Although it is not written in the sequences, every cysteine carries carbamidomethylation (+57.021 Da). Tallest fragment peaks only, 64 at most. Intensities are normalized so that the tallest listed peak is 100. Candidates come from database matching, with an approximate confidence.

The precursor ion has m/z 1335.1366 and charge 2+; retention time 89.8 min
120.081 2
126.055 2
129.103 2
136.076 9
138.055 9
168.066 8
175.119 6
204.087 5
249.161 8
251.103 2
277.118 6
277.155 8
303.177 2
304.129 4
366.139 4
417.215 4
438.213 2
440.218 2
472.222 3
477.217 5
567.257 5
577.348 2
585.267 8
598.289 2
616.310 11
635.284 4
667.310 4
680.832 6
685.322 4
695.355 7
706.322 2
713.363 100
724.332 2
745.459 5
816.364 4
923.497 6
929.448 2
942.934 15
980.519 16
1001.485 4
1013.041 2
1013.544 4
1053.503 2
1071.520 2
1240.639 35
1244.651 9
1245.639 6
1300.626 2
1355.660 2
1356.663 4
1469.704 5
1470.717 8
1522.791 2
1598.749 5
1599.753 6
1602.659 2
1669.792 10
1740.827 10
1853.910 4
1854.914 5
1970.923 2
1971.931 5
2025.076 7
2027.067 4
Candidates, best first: {"YLYSASMLAAENDPYGPLPPGWEK": 0.99}
Elemental formula: C124H177N27O37S; Calculated mass: 2668.2519 Da; Intensity explained: 65%; Bond coverage: 15 of 23; Protein: NEDD4-like E3 ubiquitin-protein ligase WWP1 (WWP1, Q9H0M0); Residues the ladder does not order: Y1-L2, S4-A5, P14-Y15, P17-L18, P20-K24
Labelled peaks:
ion	m/z
y1-H2O	129.103
immonium Y	136.076
a2	249.161
internal-YS	251.103
b2	277.155
internal-PPGW	438.213
b3	440.218
internal-PPGWE	567.257
b5	598.289
y5	616.310
b6-H2O	667.310
b6	685.322
y6-H2O	695.355
y6	713.363
b7	816.364
y8	923.497
b8	929.448
y9	980.519
b10-H2O	1053.503
b10	1071.520
y11	1240.639
y12	1355.660
y13	1469.704
y13 isotope	1470.717
y14	1598.749
y14 isotope	1599.753
y15	1669.792
y16	1740.827
y17	1853.910
y17 isotope	1854.914

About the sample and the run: Species of origin: Homo sapiens. Recorded for this sample: material: bladder tissue; method: LC-MS/MS, Q Exactive HF. enzyme=trypsin. The fragments were produced by HCD.